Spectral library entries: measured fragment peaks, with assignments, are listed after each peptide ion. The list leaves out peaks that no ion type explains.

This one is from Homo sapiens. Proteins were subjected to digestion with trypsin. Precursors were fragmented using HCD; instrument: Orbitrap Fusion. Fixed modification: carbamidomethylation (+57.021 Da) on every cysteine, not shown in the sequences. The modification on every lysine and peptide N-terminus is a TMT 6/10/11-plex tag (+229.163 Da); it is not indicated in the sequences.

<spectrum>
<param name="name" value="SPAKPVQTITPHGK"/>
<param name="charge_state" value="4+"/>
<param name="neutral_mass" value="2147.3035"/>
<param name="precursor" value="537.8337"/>
<mass>110.071 207.124 230.170 235.119 285.681 317.203 325.185 334.208 376.275 384.731 421.778 433.297 519.839 533.331 533.580 570.356 583.869 611.377 625.387 634.393 667.409 681.929 690.935 732.453 741.458 768.457</mass>
<ab>133 95 240 169 604 113 74 475 145 84 754 845 460 320 225 436 599 58 318 999 974 82 470 214 702 208</ab>
<label>"imm(H)" "internal PH-CO" "cleaved tag" "internal PH" "y3(2+)" "b1" "internal PVQ" "y4(2+)" "y1" "y5(2+)" "b4(2+)" "y2" "b6(2+)" "precursor-H2O(4+)" "precursor-NH3(4+)" "y3" "b7(2+)" "y13(3+)" "b8-H2O(2+)" "b8(2+)" "y4" "b9-H2O(2+)" "b9(2+)" "b10-H2O(2+)" "b10(2+)" "y5"</label>
</spectrum>
Confidence in the match: almost certain, 99%

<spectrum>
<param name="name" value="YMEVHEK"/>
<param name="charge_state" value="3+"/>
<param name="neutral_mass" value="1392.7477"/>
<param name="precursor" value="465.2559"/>
<mass>102.055 110.071 230.170 237.135 239.114 249.098 267.108 321.692 365.239 371.226 376.275 393.233 445.226 459.253 487.307 496.278 501.269 505.318 509.746 524.274 625.322 642.378 653.317 724.391 741.447 752.385 889.446</mass>
<ab>48 930 224 49 29 22 40 406 26 65 457 126 73 47 91 23 22 910 30 232 185 285 999 126 35 529 22</ab>
<label>"imm(E)" "imm(H)" "cleaved tag" "internal VH" "internal HE-CO" "internal HE-H2O" "internal HE" "y3(2+)" "a1" "y4(2+)" "y1" "b1" "b5(2+)" "precursor-H2O(3+)" "y2-H2O" "a2" "y6(2+)" "y2" "b6(2+)" "b2" "a3" "y3" "b3" "a4" "y4" "b4" "b5"</label>
</spectrum>
Confidence in the match: almost certain, 99%

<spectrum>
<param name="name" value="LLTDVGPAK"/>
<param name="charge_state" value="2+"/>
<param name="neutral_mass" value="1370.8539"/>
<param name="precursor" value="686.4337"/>
<mass>230.170 315.259 343.254 376.276 428.344 456.338 544.367 557.388 601.387 672.414 677.435 677.933 700.456 771.481 815.485 828.504 916.532 996.589 997.598 1029.614</mass>
<ab>926 200 585 432 44 328 313 136 729 999 128 202 720 382 221 284 425 87 103 445</ab>
<label>"cleaved tag" "a1" "b1" "y1" "a2" "b2" "y3" "b3" "y4" "b4" "precursor-H2O(2+)" "precursor-H2O(2+) iso1" "y5" "b5" "y6" "b6" "y7" "b8" "b8 iso1" "y8"</label>
</spectrum>
Confidence in the match: almost certain, 99%

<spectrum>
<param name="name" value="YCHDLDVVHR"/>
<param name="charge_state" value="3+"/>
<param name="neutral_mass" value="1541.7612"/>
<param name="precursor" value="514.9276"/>
<mass>110.071 175.119 230.170 312.178 345.665 393.234 403.178 411.246 510.315 517.234 525.269 553.265 625.341 738.425 805.351 853.453</mass>
<ab>591 425 366 83 188 109 999 201 286 351 84 315 477 347 90 276</ab>
<label>"imm(H)" "y1" "cleaved tag" "y2" "b3(2+)" "b1" "b4(2+)" "y3" "y4" "b6(2+)" "a2" "b2" "y5" "y6" "b4" "y7"</label>
</spectrum>
Confidence in the match: almost certain, 99%